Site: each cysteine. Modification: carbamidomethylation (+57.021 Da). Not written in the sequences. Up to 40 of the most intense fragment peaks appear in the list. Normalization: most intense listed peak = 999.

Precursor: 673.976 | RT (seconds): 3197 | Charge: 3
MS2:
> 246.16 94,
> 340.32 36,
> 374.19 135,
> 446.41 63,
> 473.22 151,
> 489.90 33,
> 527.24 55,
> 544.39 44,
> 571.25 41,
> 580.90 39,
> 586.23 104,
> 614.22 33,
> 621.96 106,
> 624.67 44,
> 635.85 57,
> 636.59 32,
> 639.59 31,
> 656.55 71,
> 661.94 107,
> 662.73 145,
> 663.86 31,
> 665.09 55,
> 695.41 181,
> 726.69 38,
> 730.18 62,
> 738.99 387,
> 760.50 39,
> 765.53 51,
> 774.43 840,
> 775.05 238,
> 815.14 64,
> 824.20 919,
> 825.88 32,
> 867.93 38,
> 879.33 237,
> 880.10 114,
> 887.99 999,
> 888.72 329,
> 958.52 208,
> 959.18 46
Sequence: NMQVASFTYSHMM(ox)SLTR (prob. 50%) / NMQVASFTYSHM(ox)MSLTR (prob. 50%)
The doubt is over which residue is modified.
Fragment ions, taking the likeliest candidate: 246.16 -> b2; 374.19 -> b3; 446.41 -> y7^2; 473.22 -> b4; 489.90 -> y8^2; 527.24 -> b5-NH3; 544.39 -> b5; 571.25 -> y9^2; 614.22 -> b6-NH3; 621.96 -> y10^2; 695.41 -> y11^2; 738.99 -> y12^2; 760.50 -> b7-H2O; 774.43 -> y13^2; 824.20 -> y14^2; 879.33 -> b8; 887.99 -> y15^2

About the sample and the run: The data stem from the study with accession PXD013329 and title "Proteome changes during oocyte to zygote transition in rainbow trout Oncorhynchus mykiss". organism=Oncorhynchus mykiss. Sample details: material: egg; extract: 1% SDS lysate, in-gel trypsin digest. Cleaved with trypsin. The fragmentation method was CID, and the measurements were made on LTQ Orbitrap Elite. Low-resolution MS/MS; allow 0.5 m/z on fragment masses.